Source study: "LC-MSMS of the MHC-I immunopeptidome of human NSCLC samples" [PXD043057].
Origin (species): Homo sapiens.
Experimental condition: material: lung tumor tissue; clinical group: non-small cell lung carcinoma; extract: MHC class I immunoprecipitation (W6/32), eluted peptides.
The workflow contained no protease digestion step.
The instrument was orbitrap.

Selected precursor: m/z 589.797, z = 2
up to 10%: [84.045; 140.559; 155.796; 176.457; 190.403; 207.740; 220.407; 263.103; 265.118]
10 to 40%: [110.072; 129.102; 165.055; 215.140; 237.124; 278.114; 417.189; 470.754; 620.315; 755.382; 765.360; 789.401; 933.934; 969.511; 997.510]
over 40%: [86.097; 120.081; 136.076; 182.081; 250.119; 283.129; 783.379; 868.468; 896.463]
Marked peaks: 182.081 (y1 +Y), 283.129 (y2 +T), 620.315 (b5), 783.379 (b6 +Y), 896.463 (b7 +I), 997.510 (b8 +T), 265.118 (y2-H2O), 755.382 (a6), 868.468 (a7), 969.511 (a8), 215.140 (IT internal), 84.045 (imm(Q-NH3)), 86.097 (imm(L/I)), 120.081 (imm(F)), 136.076 (imm(Y))
Sequences that fit: {"SRFQTYITY": "almost certain"}
Formula: C55H79N13O16
Share of listed intensity explained: 75%
Cleavages seen: 4 of 8
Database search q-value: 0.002
Taxon: Homo sapiens
Precursor neutral mass: 1177.579 Da
Order taken from the database: S1-T5